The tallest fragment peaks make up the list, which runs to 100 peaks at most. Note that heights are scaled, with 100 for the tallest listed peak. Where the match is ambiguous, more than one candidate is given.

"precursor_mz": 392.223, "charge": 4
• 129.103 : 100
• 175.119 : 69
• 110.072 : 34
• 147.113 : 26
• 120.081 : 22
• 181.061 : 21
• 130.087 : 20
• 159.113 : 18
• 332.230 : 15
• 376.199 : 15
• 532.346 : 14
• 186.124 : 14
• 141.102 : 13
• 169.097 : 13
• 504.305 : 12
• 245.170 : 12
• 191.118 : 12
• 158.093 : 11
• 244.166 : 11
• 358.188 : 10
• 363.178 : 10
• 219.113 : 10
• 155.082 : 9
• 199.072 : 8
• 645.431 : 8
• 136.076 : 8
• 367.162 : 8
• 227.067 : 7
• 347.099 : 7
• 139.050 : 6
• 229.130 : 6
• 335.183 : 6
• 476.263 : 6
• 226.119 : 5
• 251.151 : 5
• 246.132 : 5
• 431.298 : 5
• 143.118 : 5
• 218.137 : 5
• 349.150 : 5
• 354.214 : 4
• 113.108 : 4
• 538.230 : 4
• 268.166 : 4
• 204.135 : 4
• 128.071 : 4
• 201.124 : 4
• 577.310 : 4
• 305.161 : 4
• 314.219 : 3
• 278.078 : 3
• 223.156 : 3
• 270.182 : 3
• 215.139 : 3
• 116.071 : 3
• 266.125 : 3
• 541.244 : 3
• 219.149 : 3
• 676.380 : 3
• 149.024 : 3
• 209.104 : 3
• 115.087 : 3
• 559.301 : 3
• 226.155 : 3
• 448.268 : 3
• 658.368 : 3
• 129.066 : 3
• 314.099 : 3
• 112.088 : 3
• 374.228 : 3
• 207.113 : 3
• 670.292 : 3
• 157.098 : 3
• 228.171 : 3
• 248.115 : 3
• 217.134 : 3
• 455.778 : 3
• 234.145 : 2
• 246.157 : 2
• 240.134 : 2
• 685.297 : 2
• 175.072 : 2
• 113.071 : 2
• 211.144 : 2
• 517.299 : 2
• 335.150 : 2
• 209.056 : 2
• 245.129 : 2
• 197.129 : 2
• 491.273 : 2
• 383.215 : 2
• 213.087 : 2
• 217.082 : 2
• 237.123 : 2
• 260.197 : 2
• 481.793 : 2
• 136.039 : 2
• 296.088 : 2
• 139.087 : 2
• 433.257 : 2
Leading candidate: EDSVKPGAHLTVK[Carbamidomethyl]K (75%)
Fragment matches: immonium H = 110.07, y1-H2O = 129.10, y1-NH3 = 130.09, y1 = 147.11, a2 = 217.08, b2-H2O = 227.07, b3-H2O = 314.10, y2-H2O = 314.22, y2 = 332.23, y3 = 431.30, y8(2+) = 455.78, y9(2+) = 504.31, y4 = 532.35, y5 = 645.43

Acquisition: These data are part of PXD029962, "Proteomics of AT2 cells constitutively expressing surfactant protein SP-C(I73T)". Biological source: Mus musculus. Sample details: strain: C57BL/6J; material: isolated lung alveolar type 2 cells; genotype: Sftpc I73T knock-in (I73T/CreERT). Proteolysis: trypsin. Spectra were acquired by HCD fragmentation; the instrument was Q Exactive HF.